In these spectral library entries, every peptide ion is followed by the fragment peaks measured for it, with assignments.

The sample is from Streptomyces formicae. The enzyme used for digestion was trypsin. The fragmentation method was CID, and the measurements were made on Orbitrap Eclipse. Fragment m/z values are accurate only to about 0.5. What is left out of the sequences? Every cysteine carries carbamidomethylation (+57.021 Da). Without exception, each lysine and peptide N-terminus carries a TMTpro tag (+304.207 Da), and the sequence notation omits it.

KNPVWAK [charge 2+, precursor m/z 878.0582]
<pre>
305.2 Th, 25
388.4 Th, 31
426.1 Th, 38
451.3 Th, 327 y1
452.0 Th, 25
510.2 Th, 23
522.4 Th, 378 y2
524.3 Th, 93 b4^2
617.3 Th, 130 b5^2
619.3 Th, 29
652.9 Th, 80
658.3 Th, 27
708.4 Th, 610 y3
708.8 Th, 52
709.2 Th, 45
709.5 Th, 50
716.9 Th, 31
725.9 Th, 88
731.3 Th, 39
737.5 Th, 500 b1
738.4 Th, 29 b1 13C
739.0 Th, 26
739.7 Th, 25
747.4 Th, 36
753.8 Th, 47
757.3 Th, 63
761.9 Th, 71
762.6 Th, 27
779.3 Th, 94
788.9 Th, 50
791.9 Th, 27
797.7 Th, 25
807.4 Th, 27
815.4 Th, 35
821.3 Th, 146
821.9 Th, 67
824.5 Th, 27
834.6 Th, 26 b2-NH3
841.4 Th, 26
850.4 Th, 195
851.6 Th, 697 b2
852.4 Th, 54 b2 13C
855.7 Th, 61
856.2 Th, 26
857.6 Th, 30
859.8 Th, 85
860.3 Th, 197
860.8 Th, 59
861.2 Th, 116
864.4 Th, 30
869.0 Th, 137 prec-H2O^2
869.5 Th, 135
904.6 Th, 484 y5
905.6 Th, 72 y5 13C
948.6 Th, 42 b3
970.6 Th, 23
973.3 Th, 27
981.4 Th, 26
1000.6 Th, 24 y6-H2O
1018.6 Th, 430 y6
1019.3 Th, 41
1019.7 Th, 167
1047.7 Th, 610 b4
1048.6 Th, 115 b4 13C
1073.5 Th, 29
1147.5 Th, 31
1189.7 Th, 57
1190.5 Th, 25
1205.8 Th, 92 a5
1206.7 Th, 30
1233.8 Th, 453 b5
1234.3 Th, 28
1234.8 Th, 60
1276.7 Th, 31
1303.6 Th, 30
1304.9 Th, 510 b6
1305.7 Th, 61 b6 13C
1322.9 Th, 47
1450.8 Th, 63
1451.2 Th, 49
1523.0 Th, 136
1523.8 Th, 42
1524.1 Th, 45
1525.9 Th, 121
1526.7 Th, 25
1575.9 Th, 30
1576.9 Th, 51
1579.9 Th, 24
1594.0 Th, 944
1594.9 Th, 999
1595.9 Th, 220
1596.9 Th, 156
1597.9 Th, 640
1599.0 Th, 377
1599.8 Th, 268
1600.2 Th, 150
1600.9 Th, 300
1601.4 Th, 30
1601.9 Th, 36
1608.7 Th, 44
</pre>
Certainty: confident

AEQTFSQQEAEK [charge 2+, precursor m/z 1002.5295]
<pre>
376.1 Th, 106 b1
376.5 Th, 111
451.3 Th, 648 y1
505.3 Th, 402 b2
522.2 Th, 78
551.1 Th, 60
580.4 Th, 265 y2
605.2 Th, 89 a3
618.3 Th, 59
633.3 Th, 446 b3
637.4 Th, 63
650.3 Th, 57
651.4 Th, 496 y3
690.4 Th, 81
734.3 Th, 284 b4
735.5 Th, 88 b4 13C
736.4 Th, 134
748.8 Th, 64
780.4 Th, 592 y4
808.2 Th, 58
820.4 Th, 65
837.5 Th, 66
850.9 Th, 88
853.4 Th, 162 a5
855.6 Th, 61
863.3 Th, 161
881.4 Th, 712 b5
887.9 Th, 71
891.4 Th, 83 y5-NH3
908.5 Th, 364 y5
909.3 Th, 177
927.6 Th, 75
929.4 Th, 65
958.8 Th, 68
959.4 Th, 83
968.5 Th, 175 b6
968.8 Th, 101
971.4 Th, 111
974.4 Th, 78
979.5 Th, 150
980.0 Th, 77
980.5 Th, 183
984.2 Th, 65
984.5 Th, 689
985.0 Th, 128
985.5 Th, 203
985.9 Th, 73
993.5 Th, 256 prec-H2O^2
993.9 Th, 153
1018.7 Th, 89
1019.5 Th, 102 y6-NH3
1036.5 Th, 128 y6
1078.6 Th, 151 b7-H2O
1096.5 Th, 406 b7
1123.0 Th, 79
1123.5 Th, 839 y7
1124.6 Th, 211 y7 13C
1223.6 Th, 63
1224.2 Th, 66
1224.6 Th, 430 b8
1270.8 Th, 506 y8
1271.5 Th, 100
1336.3 Th, 82
1353.6 Th, 853 b9
1354.6 Th, 145 b9 13C
1371.7 Th, 510 y9
1396.6 Th, 63 a10
1423.8 Th, 78
1424.7 Th, 419 b10
1425.8 Th, 59 b10 13C
1482.7 Th, 191 y10-NH3
1499.8 Th, 357 y10
1500.9 Th, 104 y10 13C
1553.8 Th, 999 b11
1554.6 Th, 88 b11 13C
1610.8 Th, 79 y11-H2O
1628.8 Th, 469 y11
1699.8 Th, 347
1700.6 Th, 63
1772.8 Th, 113
1774.5 Th, 92
1774.8 Th, 203
1827.9 Th, 63
1828.8 Th, 68
1829.8 Th, 338
1830.8 Th, 139
1831.7 Th, 66
1842.8 Th, 112
1843.8 Th, 705
1844.2 Th, 158
1844.8 Th, 239
1845.2 Th, 65
1845.9 Th, 545
1846.3 Th, 59
1846.9 Th, 929
1847.9 Th, 691
1848.3 Th, 102
1848.9 Th, 912
1849.9 Th, 644
1850.9 Th, 129
</pre>
Certainty: confident

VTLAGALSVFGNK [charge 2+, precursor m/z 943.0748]
<pre>
305.2 Th, 69
376.2 Th, 82
404.3 Th, 302 b1
451.3 Th, 199 y1
505.3 Th, 174 b2
565.4 Th, 108 y2
600.4 Th, 73 b3-H2O
618.4 Th, 245 b3
622.4 Th, 530 y3
623.4 Th, 67 y3 13C
689.5 Th, 507 b4
696.4 Th, 66
744.4 Th, 63
746.5 Th, 198 b5
769.5 Th, 880 y4
770.4 Th, 97 y4 13C
785.3 Th, 87
789.5 Th, 92
796.4 Th, 64
814.3 Th, 96
817.5 Th, 570 b6
830.2 Th, 139
835.8 Th, 92
855.0 Th, 112
862.4 Th, 92
868.6 Th, 336 y5
869.3 Th, 147
869.7 Th, 184
870.6 Th, 125
882.5 Th, 206
883.0 Th, 174
884.3 Th, 91
885.7 Th, 109
889.5 Th, 101
893.5 Th, 108
897.1 Th, 124
897.6 Th, 102
898.4 Th, 104
899.3 Th, 106
902.5 Th, 104
903.0 Th, 158
906.8 Th, 111
907.3 Th, 174
907.7 Th, 111
908.1 Th, 189
908.5 Th, 134
910.3 Th, 112
911.5 Th, 93
911.9 Th, 106
912.7 Th, 136 b7-H2O
916.3 Th, 208
918.5 Th, 113
920.9 Th, 178
923.0 Th, 124
925.4 Th, 999
926.4 Th, 156
930.7 Th, 478 b7
934.2 Th, 210 prec-H2O^2
955.6 Th, 595 y6
1017.6 Th, 217 b8
1018.9 Th, 61
1034.9 Th, 66
1068.6 Th, 391 y7
1069.6 Th, 100 y7 13C
1098.7 Th, 756 b9-H2O
1099.7 Th, 126 b9-H2O 13C
1116.7 Th, 158 b9
1120.7 Th, 78
1136.2 Th, 60
1138.7 Th, 58
1139.7 Th, 172 y8
1140.7 Th, 82 y8 13C
1196.7 Th, 702 y9
1197.7 Th, 111 y9 13C
1227.6 Th, 80
1235.5 Th, 77
1263.8 Th, 424 b10
1267.8 Th, 522 y10
1268.7 Th, 113 y10 13C
1320.7 Th, 139 b11
1327.7 Th, 78
1334.7 Th, 63
1380.9 Th, 225 y11
1434.8 Th, 193 b12
1435.8 Th, 93 b12 13C
1452.8 Th, 72
1481.9 Th, 804 y12
1482.9 Th, 173 y12 13C
1581.0 Th, 79
1655.9 Th, 119
1724.0 Th, 153
1725.1 Th, 329
1726.0 Th, 122
1727.0 Th, 130
1728.0 Th, 177
1729.0 Th, 473
1729.6 Th, 65
1730.1 Th, 653
1731.1 Th, 209
1731.9 Th, 63
</pre>
Certainty: confident

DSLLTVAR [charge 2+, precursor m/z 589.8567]
<pre>
175.1 Th, 74 y1
229.1 Th, 68
230.2 Th, 37
323.1 Th, 28
334.7 Th, 26
343.2 Th, 70
343.7 Th, 47
375.8 Th, 41
408.8 Th, 122
417.7 Th, 45
420.2 Th, 427 b1
429.2 Th, 29
433.3 Th, 141
435.7 Th, 41
446.2 Th, 39
449.3 Th, 87
449.7 Th, 54
450.2 Th, 56
451.5 Th, 56
458.3 Th, 125
479.6 Th, 26
499.8 Th, 30
507.0 Th, 45
508.3 Th, 56
547.6 Th, 44
548.4 Th, 755
549.4 Th, 335
550.3 Th, 47
559.4 Th, 139 y5
563.5 Th, 43
566.9 Th, 84
567.4 Th, 179
567.9 Th, 192
568.8 Th, 164
569.3 Th, 72
572.0 Th, 49
572.4 Th, 42
576.1 Th, 42
580.9 Th, 417 prec-H2O^2
584.0 Th, 48
596.3 Th, 57
598.0 Th, 40
609.6 Th, 37
609.9 Th, 75
610.4 Th, 260
610.9 Th, 73
620.2 Th, 87
634.3 Th, 76
635.3 Th, 28
666.7 Th, 27
667.9 Th, 38
668.4 Th, 33
672.4 Th, 40 y6
685.4 Th, 55
686.4 Th, 42
704.2 Th, 29
733.5 Th, 182 b4
750.4 Th, 75
751.4 Th, 38
757.5 Th, 28
759.5 Th, 629 y7
760.4 Th, 38 y7 13C
804.0 Th, 81
804.4 Th, 66
804.9 Th, 55
805.4 Th, 66
805.9 Th, 152
806.4 Th, 313
806.8 Th, 52
816.5 Th, 189 b5-H2O
820.4 Th, 36
834.4 Th, 120 b5
897.4 Th, 44
898.3 Th, 26
898.7 Th, 32
915.5 Th, 122 b6-H2O
933.5 Th, 135 b6
946.5 Th, 29
947.4 Th, 46
949.6 Th, 133
1004.6 Th, 370 b7
1005.4 Th, 51 b7 13C
1010.5 Th, 42
1011.5 Th, 49
1017.6 Th, 140
1018.6 Th, 555
1019.5 Th, 195
1020.5 Th, 315
1021.6 Th, 999
1022.6 Th, 719
1023.6 Th, 665
1024.5 Th, 515
1025.7 Th, 35
1049.6 Th, 63
1050.6 Th, 56
1051.4 Th, 27
1053.7 Th, 32
1081.5 Th, 101
1082.6 Th, 373
1083.5 Th, 88
</pre>
Certainty: confident